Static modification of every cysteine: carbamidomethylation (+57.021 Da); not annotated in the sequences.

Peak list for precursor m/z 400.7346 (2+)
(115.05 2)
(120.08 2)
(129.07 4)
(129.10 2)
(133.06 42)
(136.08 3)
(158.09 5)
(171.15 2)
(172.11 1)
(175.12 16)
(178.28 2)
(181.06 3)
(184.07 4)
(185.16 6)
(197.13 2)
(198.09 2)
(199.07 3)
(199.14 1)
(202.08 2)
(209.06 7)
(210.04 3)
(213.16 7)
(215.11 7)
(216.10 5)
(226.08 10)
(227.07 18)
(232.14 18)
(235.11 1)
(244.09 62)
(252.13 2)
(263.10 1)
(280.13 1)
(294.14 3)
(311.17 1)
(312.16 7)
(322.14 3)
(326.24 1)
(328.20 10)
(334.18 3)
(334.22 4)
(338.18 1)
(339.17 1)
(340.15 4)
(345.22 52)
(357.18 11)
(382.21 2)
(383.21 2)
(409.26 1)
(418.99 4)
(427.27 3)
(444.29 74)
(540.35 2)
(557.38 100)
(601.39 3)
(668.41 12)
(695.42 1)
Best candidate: DQLVLGR, probability 99%
Mods: none
Molecular formula: C34H61N11O11
Monoisotopic mass: 799.4552 Da
Matched intensity: 77%
Backbone bonds with an ion: 5 of 6
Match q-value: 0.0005
Residues whose order the peaks leave open: D1-Q2
Peak labels: {"175.12": "y1", "232.14": "y2", "345.22": "y3", "444.29": "y4", "557.38": "y5", "244.09": "b2", "357.18": "b3", "158.09": "y1-NH3", "215.11": "y2-NH3", "328.20": "y3-NH3", "427.27": "y4-NH3", "540.35": "y5-NH3", "668.41": "y6-NH3", "226.08": "b2-H2O", "227.07": "b2-NH3", "339.17": "b3-H2O", "340.15": "b3-NH3", "216.10": "a2", "185.16": "LV-CO internal", "213.16": "LV internal", "326.24": "LVL internal"}

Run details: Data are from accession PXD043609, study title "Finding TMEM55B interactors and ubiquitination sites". Organism(s): Homo sapiens. The sample: strain: U2OS; material: cells; genotype: overexpression of TMEM55B-GFP; extract: GFP immunoprecipitation, gel bands. Peptides were generated by digestion with trypsin. Which instrument and fragmentation? Orbitrap Fusion Lumos and HCD.